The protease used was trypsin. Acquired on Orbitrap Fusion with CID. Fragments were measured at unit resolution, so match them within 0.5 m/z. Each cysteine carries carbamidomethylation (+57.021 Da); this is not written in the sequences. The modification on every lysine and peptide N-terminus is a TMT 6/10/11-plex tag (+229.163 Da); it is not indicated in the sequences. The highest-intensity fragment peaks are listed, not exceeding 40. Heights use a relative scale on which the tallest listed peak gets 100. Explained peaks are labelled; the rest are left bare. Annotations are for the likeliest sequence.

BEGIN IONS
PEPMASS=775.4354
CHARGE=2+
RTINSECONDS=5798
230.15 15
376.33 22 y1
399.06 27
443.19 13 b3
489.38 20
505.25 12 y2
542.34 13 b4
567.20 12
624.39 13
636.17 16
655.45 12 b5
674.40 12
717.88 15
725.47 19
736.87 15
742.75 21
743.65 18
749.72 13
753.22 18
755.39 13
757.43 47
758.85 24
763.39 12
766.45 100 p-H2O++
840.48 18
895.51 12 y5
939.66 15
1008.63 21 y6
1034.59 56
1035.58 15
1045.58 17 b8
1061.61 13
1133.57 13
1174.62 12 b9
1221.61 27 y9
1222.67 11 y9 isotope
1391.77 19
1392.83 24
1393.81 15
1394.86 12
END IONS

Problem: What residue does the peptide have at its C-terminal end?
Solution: Lysine, written K.

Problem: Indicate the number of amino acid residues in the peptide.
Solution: Peptide length = 10 residues.

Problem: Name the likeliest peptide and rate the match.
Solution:
1) VGGVLCTEEK | near certain, 99%